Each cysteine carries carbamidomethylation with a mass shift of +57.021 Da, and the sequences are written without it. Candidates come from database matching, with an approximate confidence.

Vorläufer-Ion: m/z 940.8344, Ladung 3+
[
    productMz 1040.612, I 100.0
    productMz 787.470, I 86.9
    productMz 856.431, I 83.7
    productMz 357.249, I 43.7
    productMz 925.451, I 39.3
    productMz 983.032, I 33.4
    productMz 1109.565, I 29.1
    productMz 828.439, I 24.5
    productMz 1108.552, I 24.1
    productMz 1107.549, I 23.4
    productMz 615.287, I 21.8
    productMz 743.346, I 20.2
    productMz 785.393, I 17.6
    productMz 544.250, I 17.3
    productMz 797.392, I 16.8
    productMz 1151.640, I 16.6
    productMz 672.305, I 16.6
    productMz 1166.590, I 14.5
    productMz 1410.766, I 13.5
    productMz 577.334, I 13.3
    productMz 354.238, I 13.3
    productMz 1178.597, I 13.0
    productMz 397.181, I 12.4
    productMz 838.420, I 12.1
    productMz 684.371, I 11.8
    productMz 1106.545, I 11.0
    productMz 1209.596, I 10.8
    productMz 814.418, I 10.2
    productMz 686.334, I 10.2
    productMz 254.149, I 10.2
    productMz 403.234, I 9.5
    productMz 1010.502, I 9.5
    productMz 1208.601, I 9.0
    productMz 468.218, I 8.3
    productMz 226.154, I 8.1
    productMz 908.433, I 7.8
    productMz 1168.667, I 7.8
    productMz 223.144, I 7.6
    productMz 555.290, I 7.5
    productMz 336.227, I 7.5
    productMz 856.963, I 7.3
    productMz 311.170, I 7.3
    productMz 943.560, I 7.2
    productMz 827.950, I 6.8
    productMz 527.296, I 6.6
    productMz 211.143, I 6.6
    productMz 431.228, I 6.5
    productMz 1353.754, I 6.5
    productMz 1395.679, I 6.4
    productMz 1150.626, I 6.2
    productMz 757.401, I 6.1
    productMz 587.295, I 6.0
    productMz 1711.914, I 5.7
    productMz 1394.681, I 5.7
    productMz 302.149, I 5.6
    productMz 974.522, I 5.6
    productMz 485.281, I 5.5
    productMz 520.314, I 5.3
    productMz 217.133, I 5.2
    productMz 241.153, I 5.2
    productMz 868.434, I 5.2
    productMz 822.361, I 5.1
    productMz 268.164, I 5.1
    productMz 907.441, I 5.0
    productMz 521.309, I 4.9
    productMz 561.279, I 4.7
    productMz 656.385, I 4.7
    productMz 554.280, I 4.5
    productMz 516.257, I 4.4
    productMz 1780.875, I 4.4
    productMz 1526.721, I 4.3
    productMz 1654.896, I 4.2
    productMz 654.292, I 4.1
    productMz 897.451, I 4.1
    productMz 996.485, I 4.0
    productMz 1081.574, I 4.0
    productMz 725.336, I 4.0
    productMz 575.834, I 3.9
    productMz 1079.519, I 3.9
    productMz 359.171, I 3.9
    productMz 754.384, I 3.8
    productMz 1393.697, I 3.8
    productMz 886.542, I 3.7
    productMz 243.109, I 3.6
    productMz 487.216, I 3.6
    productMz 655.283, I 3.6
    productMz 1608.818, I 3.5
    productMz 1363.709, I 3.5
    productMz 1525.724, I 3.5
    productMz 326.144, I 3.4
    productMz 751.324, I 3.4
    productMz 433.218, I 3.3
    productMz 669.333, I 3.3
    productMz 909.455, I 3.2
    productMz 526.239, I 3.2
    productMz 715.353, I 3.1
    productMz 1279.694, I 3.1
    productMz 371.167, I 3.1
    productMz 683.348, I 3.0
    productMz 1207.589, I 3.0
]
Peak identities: IP internal = 211.14, GGQ internal = 243.11, PGV internal = 254.15, GIP internal = 268.16, GPF internal = 302.15, PGVG internal = 311.17, PGGGG internal = 326.14, y3 = 357.25, GPFG internal = 359.17, GGQQ internal = 371.17, b6 = 397.18, PLGY internal = 431.23, b7 = 468.22, y4 = 520.31, PGVPLG internal = 521.31, PGVGPF internal = 555.29, y5 = 577.33, a8 = 587.30, b8 = 615.29, a10 = 715.35, b10-H2O = 725.34, b10 = 743.35, y7 = 787.47, y16^2 = 827.95, a11 = 828.44, b11-H2O = 838.42, b11 = 856.43, y8 = 886.54, y9 = 943.56, y20-NH3^2 = 974.52, y20^2 = 983.03, b13 = 1010.50, y10 = 1040.61, a14 = 1081.57, b14 = 1109.57, y11-NH3 = 1151.64, b15 = 1166.59, y11 = 1168.67, y12-NH3 = 1279.69, y13 = 1353.75, y14 = 1410.77, y16 = 1654.90, y17 = 1711.91, b21 = 1780.88
Peptide call: APGGGGAFAGIPGVGPFGGQQPGVPLGYPIK
Confidence: almost certain, 98%
Error: +1.9 ppm
Intensity explained: 61%
Bond coverage: 18 of 30
Neutral mass: 2819.481 Da
Order not fixed by the main ion series: A1-G6, A9-G10, P12-G13, P16-F17, G19-Q20, P25-L26, P29-K31

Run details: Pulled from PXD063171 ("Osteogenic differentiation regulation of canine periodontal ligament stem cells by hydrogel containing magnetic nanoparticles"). The sample originates from Canis lupus lupus. Sample details: material: periodontal ligament stem cells. The peptides come from proteins digested with trypsin. Instrument: Q Exactive.